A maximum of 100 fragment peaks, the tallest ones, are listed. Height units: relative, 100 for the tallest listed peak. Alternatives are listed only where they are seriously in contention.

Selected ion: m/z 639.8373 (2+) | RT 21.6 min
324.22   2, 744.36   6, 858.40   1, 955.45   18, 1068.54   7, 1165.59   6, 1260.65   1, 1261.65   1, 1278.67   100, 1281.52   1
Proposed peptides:
1. LPLPNPGTEGAGR (0.90)
Precursor mass error: -10.0 ppm
Bonds covered: 5 of 12
Protein match: YCII-related domain-containing protein (PDIGIT_LOCUS13721, A0A9W4UT80)
Order not fixed by the main ion series: P6-R13
Fragment assignments: b3 (324.22) | y8 (744.36) | y9 (858.40) | y10 (955.45) | y11 (1068.54) | y12 (1165.59) | prec (1278.67)

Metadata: Biological source: Periconia digitata. Mycelium ground in liquid nitrogen, sequential Tris/NaCl/urea/guanidine extraction, reduction, alkylation, trypsin digestion, C18 cleanup; nanoUHPLC timsTOF Pro PASEF DDA, Aurora C18 column, 57 min gradient. The sample: strain: Y3 (CNCM I-4278); material: mycelium. The proteins had been digested by trypsin. The mass spectrometer was timsTOF Pro.